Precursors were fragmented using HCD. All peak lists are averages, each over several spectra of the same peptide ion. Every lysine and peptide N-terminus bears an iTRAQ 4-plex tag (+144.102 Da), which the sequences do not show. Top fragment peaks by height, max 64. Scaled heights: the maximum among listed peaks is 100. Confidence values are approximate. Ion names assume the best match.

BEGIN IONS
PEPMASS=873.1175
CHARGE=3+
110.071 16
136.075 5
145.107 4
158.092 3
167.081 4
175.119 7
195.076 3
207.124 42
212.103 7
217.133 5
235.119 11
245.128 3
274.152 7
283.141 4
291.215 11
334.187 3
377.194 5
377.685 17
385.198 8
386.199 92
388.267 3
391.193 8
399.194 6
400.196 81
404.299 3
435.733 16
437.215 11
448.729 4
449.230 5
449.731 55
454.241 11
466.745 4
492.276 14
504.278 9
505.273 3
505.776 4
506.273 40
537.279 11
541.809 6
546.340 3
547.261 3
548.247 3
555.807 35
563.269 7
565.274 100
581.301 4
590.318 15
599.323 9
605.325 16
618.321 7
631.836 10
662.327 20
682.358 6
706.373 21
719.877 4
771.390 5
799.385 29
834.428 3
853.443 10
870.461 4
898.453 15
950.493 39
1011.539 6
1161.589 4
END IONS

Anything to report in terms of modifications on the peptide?
Negative.

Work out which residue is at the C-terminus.
Arginine [R].

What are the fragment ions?
y1 (175.119) | y3 (391.193) | y4 (504.278) | y5 (605.325) | y6 (706.373) | y7 (853.443) | y8 (950.493) | y10 (1161.589) | y10 2+ (581.301) | b1 (274.152) | b2 (437.215) | b3 (565.274) | b4 (662.327) | b5 (799.385) | b5 2+ (400.196) | b6 (898.453) | b6 2+ (449.731) | b7 (1011.539) | b7 2+ (506.273) | b8 2+ (555.807) | b9 2+ (599.323) | b14 2+ (834.428) | y1-NH3 (158.092) | y8-H2O 2+ (466.745) | b3-H2O (547.261) | b3-NH3 (548.247) | b9-H2O 2+ (590.318) | b12-H2O 2+ (719.877) | a3 (537.279) | a5 (771.390) | a6 (870.461) | internal PH-CO (207.124) | internal PN (212.103) | internal PF-CO (217.133) | internal PH (235.119) | internal PF (245.128) | internal PHV (334.187) | internal PHVIV (546.340) | H immonium (110.071) | Y immonium (136.075) | tag ion (145.107) | y4 M+1 (505.273)

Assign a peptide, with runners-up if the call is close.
{"EYQPHVIVSTTGPNPFTTLTDR": "99%"}

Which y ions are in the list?
y1, y3, y4, y5, y6, y7, y8 and y10.

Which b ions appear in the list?
b1, b2, b3, b4, b5, b6, b7, b8, b9 and b14.